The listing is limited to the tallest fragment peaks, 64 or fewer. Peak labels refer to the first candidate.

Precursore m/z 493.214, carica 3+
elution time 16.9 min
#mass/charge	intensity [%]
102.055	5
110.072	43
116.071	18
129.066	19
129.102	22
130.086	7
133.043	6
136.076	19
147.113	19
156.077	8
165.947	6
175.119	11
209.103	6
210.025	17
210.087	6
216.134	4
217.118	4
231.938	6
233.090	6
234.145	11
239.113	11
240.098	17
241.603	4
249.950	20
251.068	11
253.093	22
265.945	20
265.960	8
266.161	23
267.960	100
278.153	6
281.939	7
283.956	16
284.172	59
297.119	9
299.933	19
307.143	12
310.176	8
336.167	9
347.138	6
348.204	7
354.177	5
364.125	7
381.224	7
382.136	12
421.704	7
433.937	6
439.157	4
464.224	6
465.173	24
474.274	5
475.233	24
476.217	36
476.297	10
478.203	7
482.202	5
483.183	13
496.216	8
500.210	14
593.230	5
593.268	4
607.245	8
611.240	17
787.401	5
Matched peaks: 110.07 (immonium H) | 465.17 (b4-H2O) | 253.09 (b2) | 116.07 (y1) | 611.24 (b5) | 483.18 (b4) | 382.14 (b3) | 297.12 (b5-H2O(2+)) | 336.17 (y3-H2O) | 496.22 (internal-EQHT) | 364.13 (b3-H2O) | 233.09 (b4-H2O(2+)) | 464.22 (y4-H2O) | 102.06 (immonium E) | 354.18 (y3) | 593.23 (b5-H2O) | 217.12 (y2) | 593.27 (y5-H2O)
Sequences that fit:
  HDETQQQEQHTP [confident, 99%]
Formula: C59H88N20O25 | Bonds covered: 7 of 11 | Observed mass: 1476.620 Da

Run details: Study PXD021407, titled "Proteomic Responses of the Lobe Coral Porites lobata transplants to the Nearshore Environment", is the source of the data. The sample comes from Porites lobata. Reciprocal transplant experiment with lobe coral colonies from a polluted nearshore site and a less polluted offshore site, testing whether the populations are locally adapted. Fragments of three colonies per population were back- or cross-transplanted for 30 days (4 origin-by-site treatments) and the coral host proteome was compared. Protein digestion was performed with trypsin. Spectra were acquired by HCD fragmentation; the instrument was Q Exactive.